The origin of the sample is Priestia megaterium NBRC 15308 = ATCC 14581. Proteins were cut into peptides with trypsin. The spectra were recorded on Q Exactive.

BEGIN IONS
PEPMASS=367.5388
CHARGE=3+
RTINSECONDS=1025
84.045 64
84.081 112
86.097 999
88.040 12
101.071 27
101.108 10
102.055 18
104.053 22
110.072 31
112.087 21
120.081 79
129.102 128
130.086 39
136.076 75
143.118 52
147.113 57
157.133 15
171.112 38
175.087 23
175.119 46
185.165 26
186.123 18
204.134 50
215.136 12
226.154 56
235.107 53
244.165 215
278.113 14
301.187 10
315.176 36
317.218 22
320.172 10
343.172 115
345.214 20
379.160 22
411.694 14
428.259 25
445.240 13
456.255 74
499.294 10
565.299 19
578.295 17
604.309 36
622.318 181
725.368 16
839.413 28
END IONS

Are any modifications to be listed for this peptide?
No, nothing to report.

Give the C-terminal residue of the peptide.
Lysine [K].

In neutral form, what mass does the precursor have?
It is 1099.595 Da, since (m/z − 1.00728) × 3 gives that value.

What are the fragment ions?
ion	m/z
y1	147.113
y2	204.134
y3	317.218
b3	343.172
b4	456.255
y1-H2O	129.102
y1-NH3	130.086
y2-H2O	186.123
a3	315.176
a4	428.259
internal IG-CO	143.118
internal IG	171.112
imm E-H2O	84.045
imm K-NH3	84.081
imm L/I	86.097
imm Q	101.071
imm K	101.108
imm E	102.055
imm R-NH3	112.087

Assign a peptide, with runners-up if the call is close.
* RGEIAQEIGK, probability 0.95

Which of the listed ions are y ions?
y1, y2 and y3.

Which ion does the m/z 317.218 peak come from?
That peak, m/z 317.218, is y3: the last 3 residues (IGK), charge 1+.